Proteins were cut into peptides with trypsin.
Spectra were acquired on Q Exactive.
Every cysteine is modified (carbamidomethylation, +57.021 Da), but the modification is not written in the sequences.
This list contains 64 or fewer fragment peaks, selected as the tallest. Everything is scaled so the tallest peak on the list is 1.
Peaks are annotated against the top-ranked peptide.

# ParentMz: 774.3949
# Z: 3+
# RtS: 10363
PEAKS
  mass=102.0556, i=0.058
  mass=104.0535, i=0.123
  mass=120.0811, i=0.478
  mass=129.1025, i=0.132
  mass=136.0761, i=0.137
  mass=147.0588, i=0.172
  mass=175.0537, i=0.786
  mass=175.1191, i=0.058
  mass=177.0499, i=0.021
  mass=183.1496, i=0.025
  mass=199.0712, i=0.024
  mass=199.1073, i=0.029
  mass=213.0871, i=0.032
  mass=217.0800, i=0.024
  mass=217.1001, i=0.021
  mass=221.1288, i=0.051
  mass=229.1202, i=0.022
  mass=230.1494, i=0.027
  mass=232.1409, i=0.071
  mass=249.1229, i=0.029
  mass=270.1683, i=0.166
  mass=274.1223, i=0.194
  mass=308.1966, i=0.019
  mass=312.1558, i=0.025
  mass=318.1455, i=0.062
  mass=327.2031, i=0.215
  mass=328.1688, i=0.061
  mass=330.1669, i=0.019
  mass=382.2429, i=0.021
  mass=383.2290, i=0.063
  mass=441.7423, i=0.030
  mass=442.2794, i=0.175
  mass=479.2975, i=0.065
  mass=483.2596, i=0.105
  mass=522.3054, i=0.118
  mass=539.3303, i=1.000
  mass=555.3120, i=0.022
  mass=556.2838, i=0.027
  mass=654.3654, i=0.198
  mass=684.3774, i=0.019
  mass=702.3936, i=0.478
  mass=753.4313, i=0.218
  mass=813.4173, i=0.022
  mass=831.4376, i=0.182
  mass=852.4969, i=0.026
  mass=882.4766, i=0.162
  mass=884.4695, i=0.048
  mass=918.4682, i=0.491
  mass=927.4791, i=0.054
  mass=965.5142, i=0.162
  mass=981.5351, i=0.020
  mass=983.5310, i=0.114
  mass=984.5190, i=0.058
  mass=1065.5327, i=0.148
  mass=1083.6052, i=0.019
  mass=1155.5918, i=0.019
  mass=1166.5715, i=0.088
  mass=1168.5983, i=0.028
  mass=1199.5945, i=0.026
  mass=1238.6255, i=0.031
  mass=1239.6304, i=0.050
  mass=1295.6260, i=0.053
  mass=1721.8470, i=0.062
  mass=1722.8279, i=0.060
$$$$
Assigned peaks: y1+ +R = 175.1191, y2+ +G = 232.1409, y4+ +PL = 442.2794, y5+ +P = 539.3303, y5++ = 270.1683, y6+ +Y = 702.3936, y7+ +E = 831.4376, y8+ +S = 918.4682, y9+ +F = 1065.5327, y11+ +ET = 1295.6260, y15+ = 1721.8470, b1+ +[Carbamyl]-M = 175.0537, b2+ +V = 274.1223, b8+ = 927.4791, b10+ +VE = 1155.5918, y5-NH3+ = 522.3054, b11-H2O+ = 1238.6255, a1+ = 147.0588, SE-H2O internal = 199.0712, PT internal = 199.1073, SE internal = 217.0800, TF-CO internal = 221.1288, VE internal = 229.1202, TK internal = 230.1494, TF internal = 249.1229, PPL internal = 308.1966, VET-H2O internal = 312.1558, PTK internal = 327.2031, PMV internal = 328.1688, VET internal = 330.1669, PMVVE internal = 556.2838, PTKPMV internal = 654.3654, E immonium = 102.0556, M immonium = 104.0535, F immonium = 120.0811, Y immonium = 136.0761
What it could be:
#1 [Carbamyl]-MVPTKPMVVETFSEYPPLGR (good, 90%)
Mods: carbamylation on the N-terminus; Elemental formula: C105H165N25O30S2; Intensity explained: 77%; Bond coverage: 14 of 19; Measured neutral mass: 2320.163 Da; Residues the ladder does not order: P3-K5, P6-V8, P17-L18